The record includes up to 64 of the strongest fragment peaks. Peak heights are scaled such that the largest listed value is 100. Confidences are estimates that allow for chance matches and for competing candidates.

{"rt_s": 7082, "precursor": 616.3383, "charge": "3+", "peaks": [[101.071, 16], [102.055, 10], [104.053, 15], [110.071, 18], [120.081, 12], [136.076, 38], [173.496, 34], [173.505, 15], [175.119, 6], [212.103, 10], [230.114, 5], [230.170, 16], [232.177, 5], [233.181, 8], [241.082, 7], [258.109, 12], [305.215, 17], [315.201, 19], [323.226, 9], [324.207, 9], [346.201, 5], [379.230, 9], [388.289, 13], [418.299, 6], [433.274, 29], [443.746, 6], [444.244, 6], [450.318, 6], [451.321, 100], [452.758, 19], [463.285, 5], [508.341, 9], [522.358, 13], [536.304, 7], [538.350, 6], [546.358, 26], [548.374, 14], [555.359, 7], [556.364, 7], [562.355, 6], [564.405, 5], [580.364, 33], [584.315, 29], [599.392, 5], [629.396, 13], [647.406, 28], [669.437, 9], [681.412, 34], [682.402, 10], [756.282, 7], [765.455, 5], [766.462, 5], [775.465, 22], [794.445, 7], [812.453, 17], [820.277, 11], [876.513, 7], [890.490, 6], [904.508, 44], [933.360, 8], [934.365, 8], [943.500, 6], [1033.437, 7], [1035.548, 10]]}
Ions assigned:
451.321,y1
580.364,y2
681.412,y3
812.453,y4
943.500,y5
433.274,b1
546.358,b2
647.406,b3
775.465,b4
904.508,b5
1035.548,b6
562.355,y2-H2O
794.445,y4-H2O
629.396,b3-H2O
876.513,a5
212.103,int(TQ-H2O)
230.114,int(TQ)
258.109,int(QE)
101.071,Imm-Q
102.055,Imm-E
104.053,Imm-M
305.215,tag ion
Match: (tmtpro)-QLTQEMMTEK(tmtpro)
P(correct): 90%
Modified residues: a TMTpro tag on the N-terminus and a TMTpro tag on K10
Formula: C66[13C]14H137N15[15N]4O25S2
Mass error: +5.7 ppm
Share of listed intensity explained: 51%
Backbone bonds with an ion: 9 of 9
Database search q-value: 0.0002
Species: Mus musculus
Order taken from the database: none

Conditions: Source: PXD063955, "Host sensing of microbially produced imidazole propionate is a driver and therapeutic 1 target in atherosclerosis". In terms of species, the sample is from Mus musculus. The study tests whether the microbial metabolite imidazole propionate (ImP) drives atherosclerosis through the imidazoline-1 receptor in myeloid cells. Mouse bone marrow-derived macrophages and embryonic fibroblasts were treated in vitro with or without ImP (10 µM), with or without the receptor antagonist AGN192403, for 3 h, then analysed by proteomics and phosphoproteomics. Protein cleavage by trypsin. Mass spectrometer: Orbitrap Fusion. Fragmentation method: HCD.